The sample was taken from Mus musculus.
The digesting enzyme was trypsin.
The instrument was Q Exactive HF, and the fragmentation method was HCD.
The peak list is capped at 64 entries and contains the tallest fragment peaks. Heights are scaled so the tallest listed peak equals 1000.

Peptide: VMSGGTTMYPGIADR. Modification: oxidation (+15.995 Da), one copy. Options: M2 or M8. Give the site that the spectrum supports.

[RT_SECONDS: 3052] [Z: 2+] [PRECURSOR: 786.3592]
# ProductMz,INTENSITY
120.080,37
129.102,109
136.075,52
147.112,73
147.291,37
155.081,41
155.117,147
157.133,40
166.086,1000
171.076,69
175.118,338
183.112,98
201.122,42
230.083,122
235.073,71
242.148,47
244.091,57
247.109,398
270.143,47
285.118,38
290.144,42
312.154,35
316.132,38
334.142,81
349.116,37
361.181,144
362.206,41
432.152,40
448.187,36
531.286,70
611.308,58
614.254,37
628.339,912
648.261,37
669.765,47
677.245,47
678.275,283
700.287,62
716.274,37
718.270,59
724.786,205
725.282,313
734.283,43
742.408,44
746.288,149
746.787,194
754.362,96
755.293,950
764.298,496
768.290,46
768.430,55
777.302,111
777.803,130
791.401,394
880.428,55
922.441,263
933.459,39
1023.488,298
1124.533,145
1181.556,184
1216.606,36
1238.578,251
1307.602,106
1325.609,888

Site: M2. Peptide: VM[Oxidation]SGGTTMYPGIADR. M2 fits b2 at 247.109, y9 at 1023.488 and y13 at 1325.609; the alternative, M8, fails to.

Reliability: very high
Identified fragments: immonium Y = 136.075, internal-PG = 155.081, y1 = 175.118, b2-CH4SO = 183.112, internal-M[Oxidation]S = 235.073, internal-GIA = 242.148, b2 = 247.109, b3-CH4SO = 270.143, y2 = 290.144, b3-H2O = 316.132, b3 = 334.142, internal-M[Oxidation]SGG = 349.116, y3 = 361.181, b5 = 448.187, y5 = 531.286, y6-NH3 = 611.308, y6 = 628.339, precursor-CH4SO++ = 754.362, y7 = 791.401, y8 = 922.441, y9 = 1023.488, y10 = 1124.533, y11 = 1181.556, y12 = 1238.578, y13-H2O = 1307.602, y13 = 1325.609